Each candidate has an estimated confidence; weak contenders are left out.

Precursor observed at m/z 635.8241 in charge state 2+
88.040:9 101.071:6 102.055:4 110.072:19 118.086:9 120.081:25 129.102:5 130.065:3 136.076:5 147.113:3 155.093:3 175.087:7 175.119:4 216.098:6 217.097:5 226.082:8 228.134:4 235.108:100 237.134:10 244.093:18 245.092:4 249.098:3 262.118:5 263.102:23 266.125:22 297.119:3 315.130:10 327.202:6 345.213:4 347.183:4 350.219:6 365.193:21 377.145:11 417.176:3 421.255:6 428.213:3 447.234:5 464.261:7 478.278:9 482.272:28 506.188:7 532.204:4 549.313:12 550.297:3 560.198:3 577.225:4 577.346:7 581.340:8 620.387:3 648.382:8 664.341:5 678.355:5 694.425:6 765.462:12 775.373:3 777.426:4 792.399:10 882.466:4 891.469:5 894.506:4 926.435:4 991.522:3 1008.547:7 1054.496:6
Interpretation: DFNEALVHQVV
Match probability: 99%
PTMs: none; Molecular formula: C57H87N15O18; Calculated mass: 1269.6354 Da; Precursor error: -1.3 ppm; Bonds covered: 9 of 10; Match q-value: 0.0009; Specificity: one end was not made by the enzyme; Order not fixed by the main ion series: D1-F2
Assignments: 88.040: a1, 101.071: Q immonium, 102.055: E immonium, 110.072: H immonium, 118.086: y1, 120.081: F immonium, 216.098: int. NE-28, 226.082: int. NE-18, 228.134: int. QV, 235.108: a2, 237.134: int. VH, 244.093: int. NE, 245.092: b2-18, 262.118: int. FN, 263.102: b2, 266.125: int. HQ, 297.119: int. NEA-18, 315.130: int. NEA, 327.202: y3-18, 345.213: y3, 350.219: int. LVH, 365.193: int. VHQ, 377.145: b3, 421.255: int. ALVH, 428.213: int. NEAL, 464.261: y4-18, 478.278: int. LVHQ, 482.272: y4, 506.188: b4, 560.198: b5-17, 577.225: b5, 581.340: y5, 694.425: y6, 765.462: y7, 894.506: y8, 926.435: b8, 991.522: y9-17, 1008.547: y9, 1054.496: b9

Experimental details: Protein cleavage by trypsin. The instrument was Q Exactive HF, and the fragmentation method was HCD.